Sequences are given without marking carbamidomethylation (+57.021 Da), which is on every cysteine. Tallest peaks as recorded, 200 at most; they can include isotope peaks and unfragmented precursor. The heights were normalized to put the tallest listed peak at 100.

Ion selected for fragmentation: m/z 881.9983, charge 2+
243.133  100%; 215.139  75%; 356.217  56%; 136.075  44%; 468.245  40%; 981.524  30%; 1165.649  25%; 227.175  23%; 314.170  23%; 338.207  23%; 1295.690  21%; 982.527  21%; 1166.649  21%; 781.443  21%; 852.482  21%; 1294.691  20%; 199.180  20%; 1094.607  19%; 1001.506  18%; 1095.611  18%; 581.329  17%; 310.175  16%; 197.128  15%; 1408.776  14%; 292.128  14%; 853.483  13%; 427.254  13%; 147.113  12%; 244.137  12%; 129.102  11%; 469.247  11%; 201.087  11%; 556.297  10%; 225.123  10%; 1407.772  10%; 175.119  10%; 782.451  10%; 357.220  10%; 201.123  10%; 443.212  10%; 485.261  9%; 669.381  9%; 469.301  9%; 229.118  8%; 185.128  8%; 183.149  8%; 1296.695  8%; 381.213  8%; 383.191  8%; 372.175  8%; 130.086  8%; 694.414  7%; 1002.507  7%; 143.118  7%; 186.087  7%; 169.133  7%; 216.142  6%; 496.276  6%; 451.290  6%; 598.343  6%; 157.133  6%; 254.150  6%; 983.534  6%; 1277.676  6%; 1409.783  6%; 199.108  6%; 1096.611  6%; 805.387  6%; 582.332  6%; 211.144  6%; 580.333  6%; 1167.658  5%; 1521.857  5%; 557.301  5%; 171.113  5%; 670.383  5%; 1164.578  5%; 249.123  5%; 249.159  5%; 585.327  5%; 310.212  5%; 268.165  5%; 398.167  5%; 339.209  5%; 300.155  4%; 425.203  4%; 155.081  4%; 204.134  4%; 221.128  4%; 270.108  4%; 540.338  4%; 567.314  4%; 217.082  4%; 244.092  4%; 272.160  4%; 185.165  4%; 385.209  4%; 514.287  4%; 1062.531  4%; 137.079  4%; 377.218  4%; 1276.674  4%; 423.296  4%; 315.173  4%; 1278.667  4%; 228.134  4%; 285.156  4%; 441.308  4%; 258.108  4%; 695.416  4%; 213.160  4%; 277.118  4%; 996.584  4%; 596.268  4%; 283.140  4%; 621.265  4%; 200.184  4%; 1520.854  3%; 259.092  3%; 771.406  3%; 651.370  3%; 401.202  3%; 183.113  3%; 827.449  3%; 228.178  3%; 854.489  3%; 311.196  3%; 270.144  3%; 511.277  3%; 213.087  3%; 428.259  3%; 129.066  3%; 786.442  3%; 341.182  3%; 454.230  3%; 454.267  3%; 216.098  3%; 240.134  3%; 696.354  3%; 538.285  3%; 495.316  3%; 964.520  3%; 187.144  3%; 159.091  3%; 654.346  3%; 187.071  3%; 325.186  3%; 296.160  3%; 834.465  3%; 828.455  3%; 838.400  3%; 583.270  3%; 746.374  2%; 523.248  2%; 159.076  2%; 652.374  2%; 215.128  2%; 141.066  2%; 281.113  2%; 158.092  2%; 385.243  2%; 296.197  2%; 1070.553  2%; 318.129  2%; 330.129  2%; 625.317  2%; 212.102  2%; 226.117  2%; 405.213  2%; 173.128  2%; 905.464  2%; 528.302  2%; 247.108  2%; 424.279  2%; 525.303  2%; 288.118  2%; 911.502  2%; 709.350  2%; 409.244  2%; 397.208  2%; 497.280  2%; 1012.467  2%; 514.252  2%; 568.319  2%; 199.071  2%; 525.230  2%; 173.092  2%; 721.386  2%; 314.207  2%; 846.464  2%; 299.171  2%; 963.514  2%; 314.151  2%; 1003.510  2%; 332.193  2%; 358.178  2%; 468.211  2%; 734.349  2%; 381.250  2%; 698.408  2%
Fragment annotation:
* 147.113 = y1 +K
* 204.134 = y2 +G
* 1094.607 = y10
* 1407.772 = y13 +AIE
* 1520.854 = y14 +I
* 243.133 = b2 +LE
* 356.217 = b3 +I
* 427.254 = b4 +A
* 540.338 = b5 +I
* 669.381 = b6 +E
* 1276.674 = b11
* 129.102 = y1-18
* 130.086 = y1-17
* 225.123 = b2-18
* 338.207 = b3-18
* 409.244 = b4-18
* 651.370 = b6-18
* 215.139 = a2
* 296.160 = int. EIA-18
* 314.170 = int. EIA
* 330.129 = int. EQ[+0.9840]A
* 372.175 = int. IEQ[+0.9840]
* 443.212 = int. AIEQ[+0.9840]
* 216.142 = a2+i
* 244.137 = b2+i
* 315.173 = int. EIA+i
* 339.209 = b3-18+i
* 357.220 = b3+i
* 428.259 = b4+i
* 652.374 = b6-18+i
* 670.383 = b6+i
* 1095.611 = y10+i
* 1096.611 = y10+2i
* 1277.676 = b11+i
* 1408.776 = y13+i
* 1409.783 = y13+2i
* 1521.857 = y14+i
Top candidate: LEIAIEQ[+0.9840]ARNHGLLGK
Estimated probability: 0.65
Lower-ranked matches: LEIAIEQARN[+0.9840]HGLLGK (0.20)
The fragments leave the site open.
Protein: NADP-reducing hydrogenase subunit HndC (hndC, F4LQL5) | Location: 247-262 | Organism: Tepidanaerobacter acetatoxydans

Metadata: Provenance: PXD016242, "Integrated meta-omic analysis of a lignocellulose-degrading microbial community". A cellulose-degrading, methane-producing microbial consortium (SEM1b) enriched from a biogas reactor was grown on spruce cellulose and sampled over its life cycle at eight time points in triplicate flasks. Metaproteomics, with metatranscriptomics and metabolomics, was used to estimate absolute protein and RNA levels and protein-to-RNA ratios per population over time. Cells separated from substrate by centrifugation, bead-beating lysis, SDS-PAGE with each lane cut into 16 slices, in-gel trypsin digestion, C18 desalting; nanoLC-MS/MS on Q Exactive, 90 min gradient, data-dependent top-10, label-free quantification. Sample conditions: organism: SEM1b microbial consortium (Ruminiclostridium thermocellum, Coprothermobacter proteolyticus, Methanothermobacter thermautotrophicus and others); material: cells from culture; medium: spruce cellulose medium; time: 18 h. Proteins were proteolysed with trypsin. Note that the data were acquired on Q Exactive with HCD fragmentation.